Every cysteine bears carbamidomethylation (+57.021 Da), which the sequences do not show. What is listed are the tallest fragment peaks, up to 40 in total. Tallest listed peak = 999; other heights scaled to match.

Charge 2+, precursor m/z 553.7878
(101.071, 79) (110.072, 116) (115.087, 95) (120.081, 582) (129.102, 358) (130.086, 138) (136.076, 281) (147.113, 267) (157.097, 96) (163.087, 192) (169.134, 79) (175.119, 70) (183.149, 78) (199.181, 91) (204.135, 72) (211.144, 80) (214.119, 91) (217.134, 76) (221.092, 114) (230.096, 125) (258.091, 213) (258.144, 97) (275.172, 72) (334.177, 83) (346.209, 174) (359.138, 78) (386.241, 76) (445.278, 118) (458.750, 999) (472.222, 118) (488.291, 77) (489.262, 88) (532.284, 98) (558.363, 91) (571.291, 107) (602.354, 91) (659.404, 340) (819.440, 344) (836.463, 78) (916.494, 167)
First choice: [+43.0058]-FPCTLVAQK, 99%
Elemental formula: C49H79N13O14S; Error: +1.8 ppm; Intensity explained: 71%; Cleavages seen: 8 of 8
Peak labels: 101.071 Q immonium, 120.081 F immonium, 129.102 y1-H2O+, 130.086 y1-NH3+, 147.113 y1+, 163.087 a1+, 230.096 PC-CO internal, 258.091 PC internal, 258.144 y2-NH3+, 275.172 y2+, 346.209 y3+, 359.138 PCT internal, 445.278 y4+, 458.750 y8++, 472.222 PCTL internal, 558.363 y5+, 571.291 PCTLV internal, 659.404 y6+, 819.440 y7+, 916.494 y8+

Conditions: Sample from Homo sapiens. Experimental condition: material: cell line; strain: KURAMOCHI. Digestion: trypsin. Ions fragmented via HCD.